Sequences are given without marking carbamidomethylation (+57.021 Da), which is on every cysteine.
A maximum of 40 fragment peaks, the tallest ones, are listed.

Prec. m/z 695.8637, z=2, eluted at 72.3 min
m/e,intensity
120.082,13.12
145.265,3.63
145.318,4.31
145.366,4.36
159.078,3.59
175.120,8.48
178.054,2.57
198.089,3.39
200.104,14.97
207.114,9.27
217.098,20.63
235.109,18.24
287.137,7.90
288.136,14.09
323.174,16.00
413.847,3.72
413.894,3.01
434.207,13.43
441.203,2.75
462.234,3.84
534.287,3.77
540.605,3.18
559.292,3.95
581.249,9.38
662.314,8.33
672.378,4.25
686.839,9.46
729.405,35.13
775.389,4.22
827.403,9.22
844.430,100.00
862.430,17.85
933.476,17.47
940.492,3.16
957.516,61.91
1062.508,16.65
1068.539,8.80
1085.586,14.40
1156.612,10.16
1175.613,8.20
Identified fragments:
175.120	y1 +R
434.207	y4 +SGD
662.314	y6 +DI
775.389	y7 +L
729.405	b6
844.430	b7 +D
957.516	b8 +I
827.403	b7-17
940.492	b8-17
What it could be:
- LSQRMLDISGDR: good, 90%
Modified residues: none | Elemental formula: C56H99N19O20S | Theoretical neutral mass: 1389.7034 Da | Precursor error: +6.8 ppm | Cleavages seen: 5 of 11 | From protein: Inactive peptidyl-prolyl cis-trans isomerase FKBP6 (FKBP6, O75344) | Location: 25-36 | Taxon: Homo sapiens | Observed mass: 1389.713 Da

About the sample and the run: The sample was obtained from Homo sapiens. Recorded for this sample: strain: HEK293T; material: cell lysate immunoprecipitate; genotype: transient overexpression of 3xFLAG-RAB11A; treatment: pull-down bait: FLAG-RAB11A; extract: anti-FLAG M2 immunoprecipitate, SDS-PAGE in-gel trypsin digest. Protease for the digest: trypsin. Spectra were recorded on Q Exactive HF using HCD fragmentation.